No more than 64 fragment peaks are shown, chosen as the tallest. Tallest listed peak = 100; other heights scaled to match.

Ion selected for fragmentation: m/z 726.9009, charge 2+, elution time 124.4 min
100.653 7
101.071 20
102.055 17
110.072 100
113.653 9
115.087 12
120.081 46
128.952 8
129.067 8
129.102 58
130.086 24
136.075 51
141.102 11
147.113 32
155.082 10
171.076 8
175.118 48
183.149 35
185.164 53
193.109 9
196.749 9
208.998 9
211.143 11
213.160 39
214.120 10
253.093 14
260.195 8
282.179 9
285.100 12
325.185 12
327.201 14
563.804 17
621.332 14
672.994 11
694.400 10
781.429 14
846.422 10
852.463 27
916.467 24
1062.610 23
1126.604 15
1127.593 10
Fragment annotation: 110.072 = imm H | 175.118 = y1 | 185.164 = a2 | 213.160 = b2 | 282.179 = int(PIA) | 325.185 = int(NPI) | 327.201 = b3 | 563.804 = y10 2+ | 621.332 = y5 | 694.400 = y6-CH4SO | 781.429 = y7-CH4SO | 852.463 = y8-CH4SO | 916.467 = y8 | 1062.610 = y10-CH4SO | 1126.604 = y10
Ranked matches:
1. LVNPIASHLSVM[+15.9949]R (confidence 90%)
Modified residues: oxidation on M12
Chemical formula: C63H109N19O18S
Calculated mass: 1451.7919 Da
Precursor error: -3.2 ppm
Matched intensity: 47%
Backbone bonds with an ion: 5 of 12
Source protein: Phenylalanine--tRNA ligase beta subunit (pheT, Q7WKR4)
Location: 531-543
Species: Bordetella bronchiseptica
Observed mass: 1451.787 Da
Residues whose order the peaks leave open: L1-V2, P4-I5, A6-H8, L9-M12

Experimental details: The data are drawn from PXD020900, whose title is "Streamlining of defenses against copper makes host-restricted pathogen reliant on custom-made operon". Species: Bordetella bronchiseptica. Experimental condition: material: cells; medium: Stainer-Scholte medium. Digestion of the proteins employed trypsin. Spectra from Q Exactive.